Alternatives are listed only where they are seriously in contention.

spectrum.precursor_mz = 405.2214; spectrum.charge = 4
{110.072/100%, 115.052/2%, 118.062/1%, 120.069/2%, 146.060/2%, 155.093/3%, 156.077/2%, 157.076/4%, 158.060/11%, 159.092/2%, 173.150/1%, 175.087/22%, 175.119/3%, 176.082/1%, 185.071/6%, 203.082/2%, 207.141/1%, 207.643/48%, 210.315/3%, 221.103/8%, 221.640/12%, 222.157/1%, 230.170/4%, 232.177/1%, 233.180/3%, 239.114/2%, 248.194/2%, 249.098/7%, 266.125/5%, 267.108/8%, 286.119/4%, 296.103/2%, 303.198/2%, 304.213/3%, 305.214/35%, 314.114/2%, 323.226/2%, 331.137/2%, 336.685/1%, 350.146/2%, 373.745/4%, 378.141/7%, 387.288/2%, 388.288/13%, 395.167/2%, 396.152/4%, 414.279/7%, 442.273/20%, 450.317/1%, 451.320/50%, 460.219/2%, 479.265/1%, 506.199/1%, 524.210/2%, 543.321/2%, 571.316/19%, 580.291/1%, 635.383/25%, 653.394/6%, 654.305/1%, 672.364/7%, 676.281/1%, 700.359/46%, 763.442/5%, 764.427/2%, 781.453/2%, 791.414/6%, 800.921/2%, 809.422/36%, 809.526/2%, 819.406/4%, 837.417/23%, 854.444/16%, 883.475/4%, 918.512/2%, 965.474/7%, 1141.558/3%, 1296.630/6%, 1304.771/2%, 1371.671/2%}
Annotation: immonium H 110.07, immonium W 159.09, b1^2+ 221.64, EH-CO internal 239.11, EH-H2O internal 249.10, HQ internal 266.13, EH internal 267.11, tag ion 305.21, QW[+15.9949] internal 331.14, EEH-H2O internal 378.14, EHQ internal 395.17, EEH internal 396.15, a1 414.28, b1 442.27, y1 451.32, EEHQ internal 524.21, a2 543.32, b2 571.32, y6-NH3^2+ 580.29, y2-H2O 635.38, y2 653.39, a3 672.36, b3 700.36, y3-H2O 763.44, y3-NH3 764.43, y3 781.45, a4 809.42, b4-H2O 819.41, b4 837.42, y4 918.51, b5 965.47
Sequence: [+304.2071]-HEEHQW[+15.9949]K[+304.2071]
Confidence: highly likely
PTMs: a TMTpro tag on the N-terminus, oxidation on W6 and a TMTpro tag on K7; Calculated mass: 1616.8556 Da; Explained intensity: 67%; Bond coverage: 6 of 6; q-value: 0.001; From protein: NADH dehydrogenase [ubiquinone] 1 beta subcomplex subunit 7 (NDUFB7, A0A9F2W920); Residues: 83-89; Organism: Python bivittatus; Residues the ladder does not order: none

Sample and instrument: Taxon: Python bivittatus. Sample details: material: heart ventricle tissue; mixed: pooled feeding timepoints (TMT multiplex). Digested with trypsin. Which instrument? Q Exactive HF-X. Processing: isotope clusters collapsed and converted to charge 1; other peaks left as measured.